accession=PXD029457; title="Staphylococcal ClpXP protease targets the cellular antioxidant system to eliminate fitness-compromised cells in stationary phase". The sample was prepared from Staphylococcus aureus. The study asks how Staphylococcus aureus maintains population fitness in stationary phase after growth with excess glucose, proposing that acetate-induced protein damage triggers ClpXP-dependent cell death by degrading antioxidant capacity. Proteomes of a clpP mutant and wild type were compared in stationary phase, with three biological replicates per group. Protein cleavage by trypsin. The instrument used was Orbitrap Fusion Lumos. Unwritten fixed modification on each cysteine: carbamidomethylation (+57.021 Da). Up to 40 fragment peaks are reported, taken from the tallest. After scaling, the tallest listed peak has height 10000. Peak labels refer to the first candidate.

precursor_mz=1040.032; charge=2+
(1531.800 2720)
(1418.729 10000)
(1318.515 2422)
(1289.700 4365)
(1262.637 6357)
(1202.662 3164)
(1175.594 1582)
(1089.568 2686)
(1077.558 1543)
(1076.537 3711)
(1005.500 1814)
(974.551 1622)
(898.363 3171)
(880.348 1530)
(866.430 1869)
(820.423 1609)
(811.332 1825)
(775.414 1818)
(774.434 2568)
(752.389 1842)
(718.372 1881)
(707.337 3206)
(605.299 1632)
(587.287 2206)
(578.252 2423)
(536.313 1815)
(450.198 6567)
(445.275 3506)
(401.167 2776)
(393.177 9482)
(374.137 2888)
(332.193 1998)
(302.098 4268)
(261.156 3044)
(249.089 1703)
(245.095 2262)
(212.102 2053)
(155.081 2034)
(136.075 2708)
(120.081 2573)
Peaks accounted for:
| m/z | ion |
|---|---|
| 707.337 | y6 |
| 820.423 | y7 +L |
| 1005.500 | y9 +NA |
| 1076.537 | y10 +A |
| 1175.594 | y11 +V |
| 1262.637 | y12 +S |
| 1418.729 | y14 +GV |
| 1531.800 | y15 +I |
| 302.098 | b3 +DAD |
| 401.167 | b4 +V |
| 120.081 | imm(F) |
Peptide matches:
1. DADVFIGVSVANALSQDMVK - good, 90%
PTMs: none
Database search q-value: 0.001
Order not shown by the fragments: D1-D3, G7-V8, N12-A13, S15-K20